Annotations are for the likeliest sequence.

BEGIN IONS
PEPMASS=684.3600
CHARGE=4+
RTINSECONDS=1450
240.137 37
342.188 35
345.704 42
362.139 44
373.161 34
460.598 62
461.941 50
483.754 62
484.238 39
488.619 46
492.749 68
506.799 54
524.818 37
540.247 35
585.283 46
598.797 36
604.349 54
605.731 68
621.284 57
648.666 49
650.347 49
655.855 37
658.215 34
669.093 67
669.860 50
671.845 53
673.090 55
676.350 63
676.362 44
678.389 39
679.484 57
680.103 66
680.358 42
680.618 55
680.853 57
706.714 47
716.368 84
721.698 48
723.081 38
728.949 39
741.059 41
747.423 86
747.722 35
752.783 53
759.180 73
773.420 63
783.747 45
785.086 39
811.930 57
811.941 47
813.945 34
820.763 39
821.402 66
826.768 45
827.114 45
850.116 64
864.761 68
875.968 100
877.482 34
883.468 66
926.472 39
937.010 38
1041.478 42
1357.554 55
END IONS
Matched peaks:
524.818,y8++
460.598,y11+++
747.423,y12++
811.941,y13++
875.968,y14++
741.059,y19+++
783.747,y20+++
850.116,y22+++
492.749,b9++
680.358,b6-H2O
484.238,b9-NH3++
680.103,p-NH3++++
Sequences that fit:
- WAQKSPANTQENPAYKKYIRPLM	0.90
Modifications: none | Calculated mass: 2733.4061 Da | Observed mass: 2733.411 Da | Order not fixed by the main ion series: A2-Q3, S5-T9, P13-Y15, K16-M23

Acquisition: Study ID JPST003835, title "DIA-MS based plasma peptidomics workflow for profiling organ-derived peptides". Sample from Mus musculus. The sample: material: liver; extract: endogenous peptide extract. Enzyme: none (no digestion step). The experiment used timsTOF HT as its mass spectrometer.